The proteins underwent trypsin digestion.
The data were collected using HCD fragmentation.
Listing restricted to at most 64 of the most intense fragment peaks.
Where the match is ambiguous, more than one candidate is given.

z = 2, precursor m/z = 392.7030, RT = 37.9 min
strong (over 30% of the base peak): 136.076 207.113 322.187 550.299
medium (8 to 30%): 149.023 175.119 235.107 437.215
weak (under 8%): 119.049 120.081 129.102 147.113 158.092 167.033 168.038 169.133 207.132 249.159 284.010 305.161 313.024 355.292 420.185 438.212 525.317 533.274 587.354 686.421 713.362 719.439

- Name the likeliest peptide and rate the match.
  AYIN[Deamidated]FR
Confidence: secure, 99%
Alternatives: none

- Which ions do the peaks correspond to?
  y2+ = 322.187, imm. Y = 136.076, a2+ = 207.113, y4+ = 550.299, y3+ = 437.215, b2+ = 235.107, y1+ = 175.119, imm. F = 120.081, y2-NH3+ = 305.161, y3-NH3+ = 420.185, y4-NH3+ = 533.274, y1-NH3+ = 158.092, y5+ = 713.362